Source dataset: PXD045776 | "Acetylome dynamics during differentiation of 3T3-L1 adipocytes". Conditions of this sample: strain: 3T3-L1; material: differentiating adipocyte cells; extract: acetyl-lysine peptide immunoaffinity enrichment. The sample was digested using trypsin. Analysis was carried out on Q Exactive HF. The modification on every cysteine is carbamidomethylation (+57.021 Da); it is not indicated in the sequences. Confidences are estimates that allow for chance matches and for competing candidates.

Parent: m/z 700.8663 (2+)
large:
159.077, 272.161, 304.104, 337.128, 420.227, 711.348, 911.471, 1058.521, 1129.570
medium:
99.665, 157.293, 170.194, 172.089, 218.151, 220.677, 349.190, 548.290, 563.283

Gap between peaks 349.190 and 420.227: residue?
Peak-to-peak difference 71.037; matches alanine (A), residue mass 71.037.

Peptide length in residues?
13 residues in total.

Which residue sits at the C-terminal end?
K = lysine.

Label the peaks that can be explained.
218.151 = y2; 349.190 = y3; 420.227 = y4; 548.290 = y5; 711.348 = y6; 911.471 = y8; 1058.521 = y9; 1129.570 = y10; 159.077 = b2; 272.161 = b3

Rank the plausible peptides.
TGLAFSLYQAMAK
Estimated confidence: almost certain

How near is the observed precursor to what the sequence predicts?
The theoretical value, m/z 700.8658, yields a relative error of +0.8 ppm.

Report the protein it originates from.
Serpin H1 (Serpinh1, P19324), residues 47 to 59.

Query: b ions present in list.
b2 and b3.

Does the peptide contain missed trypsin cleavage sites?
No missed sites.